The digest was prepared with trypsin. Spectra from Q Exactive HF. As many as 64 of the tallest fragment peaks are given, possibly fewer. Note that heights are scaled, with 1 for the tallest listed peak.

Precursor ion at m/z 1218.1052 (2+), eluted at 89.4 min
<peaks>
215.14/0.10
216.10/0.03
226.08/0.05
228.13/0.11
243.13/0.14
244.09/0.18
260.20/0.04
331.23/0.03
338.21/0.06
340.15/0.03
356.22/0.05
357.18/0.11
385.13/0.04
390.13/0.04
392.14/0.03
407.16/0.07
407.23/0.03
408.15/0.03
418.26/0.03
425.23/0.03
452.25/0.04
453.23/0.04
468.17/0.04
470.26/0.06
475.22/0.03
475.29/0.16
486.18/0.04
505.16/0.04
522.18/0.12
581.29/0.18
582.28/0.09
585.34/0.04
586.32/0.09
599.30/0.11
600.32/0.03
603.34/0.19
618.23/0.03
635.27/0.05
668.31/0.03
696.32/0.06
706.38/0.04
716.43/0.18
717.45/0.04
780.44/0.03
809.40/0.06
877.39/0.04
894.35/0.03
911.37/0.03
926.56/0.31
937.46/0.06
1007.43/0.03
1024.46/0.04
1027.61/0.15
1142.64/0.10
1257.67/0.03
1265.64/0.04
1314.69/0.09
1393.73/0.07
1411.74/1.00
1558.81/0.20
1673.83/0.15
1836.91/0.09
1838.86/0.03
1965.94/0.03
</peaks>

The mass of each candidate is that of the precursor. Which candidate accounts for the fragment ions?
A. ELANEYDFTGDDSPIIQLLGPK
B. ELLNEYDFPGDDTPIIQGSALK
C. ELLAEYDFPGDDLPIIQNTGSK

Chosen: B (ELLNEYDFPGDDTPIIQGSALK). b and y ions matched in the spectrum: 1 for A, 23 for B and 2 for C.

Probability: 99%
Peak identities:
1411.74	y14
926.56	y9
1558.81	y15
603.34	y6
244.09	int NE
716.43	y7
581.29	b5-H2O
475.29	y5
1027.61	y10
1673.83	y16
243.13	b2
522.18	int NEYD
228.13	int LN
357.18	int LNE
599.30	b5
215.14	a2
1142.64	y11
1314.69	y13
1836.91	y17
586.32	y6-NH3
1393.73	y14-H2O
407.16	int NEY
470.26	b4
338.21	b3-H2O
226.08	int NE-H2O
356.22	b3
706.38	y14++
1024.46	b8
486.18	int PGDDT
877.39	b7
453.23	b4-NH3
385.13	int PGDD
260.20	y2
452.25	b4-H2O
585.34	y6-H2O
216.10	int GSA
1007.43	b8-NH3
418.26	y4
1257.67	y12
331.23	y3
1965.94	y18